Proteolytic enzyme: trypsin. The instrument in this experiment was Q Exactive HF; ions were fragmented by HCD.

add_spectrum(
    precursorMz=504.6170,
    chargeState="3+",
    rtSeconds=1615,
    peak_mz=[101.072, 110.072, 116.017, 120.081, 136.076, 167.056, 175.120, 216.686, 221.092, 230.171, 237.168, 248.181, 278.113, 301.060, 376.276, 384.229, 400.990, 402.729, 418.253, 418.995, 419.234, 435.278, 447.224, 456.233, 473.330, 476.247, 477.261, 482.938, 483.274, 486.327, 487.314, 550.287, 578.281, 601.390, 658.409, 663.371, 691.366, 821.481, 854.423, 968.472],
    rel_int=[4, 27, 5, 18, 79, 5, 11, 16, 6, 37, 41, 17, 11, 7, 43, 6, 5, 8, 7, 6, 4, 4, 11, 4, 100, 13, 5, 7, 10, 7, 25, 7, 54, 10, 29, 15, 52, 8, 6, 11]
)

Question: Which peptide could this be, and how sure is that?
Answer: [+229.1629]-STC[+57.0215]IYGGAPK[+229.1629]
ID confidence: confident

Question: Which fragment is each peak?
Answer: 376.276 is y1; 473.330 is y2; 237.168 is y2^2; 601.390 is y4; 658.409 is y5; 821.481 is y6; 418.253 is b2; 578.281 is b3; 691.366 is b4; 854.423 is b5; 968.472 is b7; 402.729 is y6-NH3^2; 550.287 is a3; 663.371 is a4; 221.092 is internal YG; 278.113 is internal YGG; 136.076 is Imm-Y; 230.171 is tag ion

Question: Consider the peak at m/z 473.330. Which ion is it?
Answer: The peak at m/z 473.330 is assigned to y2, which represents the last 2 residues (PK), charge 1+.

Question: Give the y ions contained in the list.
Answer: y1, y2, y4, y5 and y6.

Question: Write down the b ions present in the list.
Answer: b2, b3, b4, b5 and b7.